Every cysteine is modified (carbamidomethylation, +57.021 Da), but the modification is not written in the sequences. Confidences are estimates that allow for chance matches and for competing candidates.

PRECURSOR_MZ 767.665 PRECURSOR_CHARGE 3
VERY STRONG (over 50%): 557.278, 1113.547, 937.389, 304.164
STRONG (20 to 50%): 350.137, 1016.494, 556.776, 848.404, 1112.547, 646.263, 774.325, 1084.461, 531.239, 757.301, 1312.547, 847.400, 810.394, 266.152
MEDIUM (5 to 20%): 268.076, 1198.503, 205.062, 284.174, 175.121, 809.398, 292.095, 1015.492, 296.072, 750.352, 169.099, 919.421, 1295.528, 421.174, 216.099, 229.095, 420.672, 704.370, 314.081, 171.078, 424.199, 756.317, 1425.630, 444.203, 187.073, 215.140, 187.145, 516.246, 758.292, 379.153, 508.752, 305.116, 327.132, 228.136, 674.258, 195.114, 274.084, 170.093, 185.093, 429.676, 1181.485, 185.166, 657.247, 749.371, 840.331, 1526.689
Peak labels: y2+ = 284.174, y3+ = 444.203, y4+ = 531.239, y5+ = 646.263, y6+ = 774.325, y7+ = 937.389, y8+ = 1084.461, y9+ = 1198.503, y10+ = 1312.547, y11+ = 1425.630, y12+ = 1526.689, b1+ = 171.078, b5+ = 674.258, y6-H2O+ = 756.317, y6-NH3++ = 379.153, y9-NH3+ = 1181.485, y10-NH3+ = 1295.528, b2-NH3+ = 314.081, b6-H2O+ = 757.301
Top candidate: (ac)-QCSQQTTLNNFYQDSCHK
P(correct): 90%
Not ruled out: -
PTMs: acetylation on the N-terminus; Elemental formula: C94H141N29O35S2; Intensity explained: 29%; Bond coverage: 13 of 17; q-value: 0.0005; Neutral mass: 2299.973 Da; Residues whose order the peaks leave open: C2-Q5, H17-K18

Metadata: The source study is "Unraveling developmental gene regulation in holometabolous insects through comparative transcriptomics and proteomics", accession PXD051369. Biological source: Bombyx mori. Experimental condition: material: whole animal; time: egg, freshly laid (white); stage: egg. Enzymatic digestion was performed using trypsin. Spectra were recorded on Orbitrap Exploris 480 using HCD fragmentation.